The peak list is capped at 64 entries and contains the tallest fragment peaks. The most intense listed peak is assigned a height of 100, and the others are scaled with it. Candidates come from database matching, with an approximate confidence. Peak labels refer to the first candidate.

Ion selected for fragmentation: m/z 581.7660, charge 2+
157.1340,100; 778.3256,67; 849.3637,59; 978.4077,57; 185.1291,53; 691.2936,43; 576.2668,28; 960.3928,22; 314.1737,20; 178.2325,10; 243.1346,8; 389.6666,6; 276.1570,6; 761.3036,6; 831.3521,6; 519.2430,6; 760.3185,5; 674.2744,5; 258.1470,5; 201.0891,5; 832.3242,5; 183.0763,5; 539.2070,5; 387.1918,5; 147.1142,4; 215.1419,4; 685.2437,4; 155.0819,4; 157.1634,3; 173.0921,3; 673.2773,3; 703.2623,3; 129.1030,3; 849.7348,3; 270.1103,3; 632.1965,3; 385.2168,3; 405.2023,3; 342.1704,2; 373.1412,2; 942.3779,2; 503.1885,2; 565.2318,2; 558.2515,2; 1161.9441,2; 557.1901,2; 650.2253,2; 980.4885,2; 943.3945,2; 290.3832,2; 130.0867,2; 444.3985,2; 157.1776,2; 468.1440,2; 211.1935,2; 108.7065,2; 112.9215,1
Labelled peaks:
y1+: 147.1142
y2+: 276.1570
y3+: 405.2023
y4+: 519.2430
y5+: 576.2668
y6+: 691.2936
y7+: 778.3256
y7++: 389.6666
y8+: 849.3637
y9+: 978.4077
b2+: 185.1291
b3+: 314.1737
y1-H2O+: 129.1030
y1-NH3+: 130.0867
y2-H2O+: 258.1470
y3-H2O+: 387.1918
y5-H2O+: 558.2515
y6-H2O+: 673.2773
y7-H2O+: 760.3185
y7-NH3+: 761.3036
y8-H2O+: 831.3521
y9-H2O+: 960.3928
a2+: 157.1340
int. EA-CO: 173.0921
int. EA-H2O: 183.0763
int. EA: 201.0891
int. LE-CO: 215.1419
int. LE: 243.1346
Suggested sequence: ALEASN[Deamidated]GNEEK, high
Elemental formula: C46H75N13O22; Monoisotopic mass: 1161.5150 Da; Error: +2.1 ppm; Explained intensity: 86%; Cleavages seen: 9 of 10; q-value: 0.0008; Order not fixed by the main ion series: A1-L2

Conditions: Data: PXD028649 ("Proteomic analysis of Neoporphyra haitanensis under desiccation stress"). Source organism: Pyropia haitanensis. Digestion of the proteins employed trypsin. Instrument: Orbitrap Fusion Lumos; fragmentation: HCD.